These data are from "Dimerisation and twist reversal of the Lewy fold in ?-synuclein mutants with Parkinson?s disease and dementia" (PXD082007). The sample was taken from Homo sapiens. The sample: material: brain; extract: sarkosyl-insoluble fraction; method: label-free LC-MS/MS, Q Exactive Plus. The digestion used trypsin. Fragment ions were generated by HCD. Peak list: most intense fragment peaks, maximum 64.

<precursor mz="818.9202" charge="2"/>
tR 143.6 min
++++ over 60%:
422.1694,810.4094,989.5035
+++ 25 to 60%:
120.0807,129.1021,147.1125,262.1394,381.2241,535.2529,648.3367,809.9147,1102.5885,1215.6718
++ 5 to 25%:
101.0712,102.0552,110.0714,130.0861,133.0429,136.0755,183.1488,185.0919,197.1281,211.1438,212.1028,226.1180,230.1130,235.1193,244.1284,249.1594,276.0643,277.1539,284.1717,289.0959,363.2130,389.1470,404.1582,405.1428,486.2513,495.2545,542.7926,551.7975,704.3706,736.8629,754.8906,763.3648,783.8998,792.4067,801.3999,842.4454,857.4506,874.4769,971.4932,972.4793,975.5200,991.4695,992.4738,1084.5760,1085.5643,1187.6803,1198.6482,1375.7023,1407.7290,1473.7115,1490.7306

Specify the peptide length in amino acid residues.
A total of 13 residues.

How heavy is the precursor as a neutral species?
1635.826 Da, found by subtracting 1.00728 from the m/z and multiplying the difference by 2.

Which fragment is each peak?
422.1694 y3; 810.4094 parent-NH3^2; 989.5035 b8; 809.9147 parent-H2O^2; 129.1021 y1-H2O; 262.1394 y2; 1215.6718 b10; 1102.5885 b9; 147.1125 y1; 648.3367 y5; 535.2529 y4; 120.0807 imm. F; 133.0429 imm. C(cam); 130.0861 y1-NH3; 1490.7306 b12; 972.4793 b8-NH3; 276.0643 internal-C[+57.0215]D; 1187.6803 a10; 763.3648 y6; 495.2545 b8^2; 1085.5643 b9-NH3; 230.1130 b2; 1198.6482 b10-NH3; 874.4769 b7; 1375.7023 b11; 486.2513 b8-H2O^2; 404.1582 y3-H2O; 971.4932 b8-H2O; 736.8629 b12-H2O^2; 101.0712 a1; 405.1428 y3-NH3; 542.7926 b9-H2O^2; 857.4506 b7-NH3; 212.1028 b2-H2O; 551.7975 b9^2; 754.8906 y12^2; 389.1470 internal-IC[+57.0215]D; 1407.7290 y11; 1084.5760 b9-H2O; 1473.7115 b12-NH3; 244.1284 y2-H2O; 102.0552 imm. E; 704.3706 y11^2; 975.5200 y8

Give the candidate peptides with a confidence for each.
QTFERLVDIIC[+57.0215]DK [0.99]

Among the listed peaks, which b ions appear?
b2, b7, b8, b9, b10, b11 and b12.

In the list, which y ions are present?
y1, y2, y3, y4, y5, y6, y8, y11 and y12.

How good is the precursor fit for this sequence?
Calc. m/z 818.9218, error -2.0 ppm.

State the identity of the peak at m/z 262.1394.
Peak m/z 262.1394 -> y2: the last 2 residues (DK), charge 1+.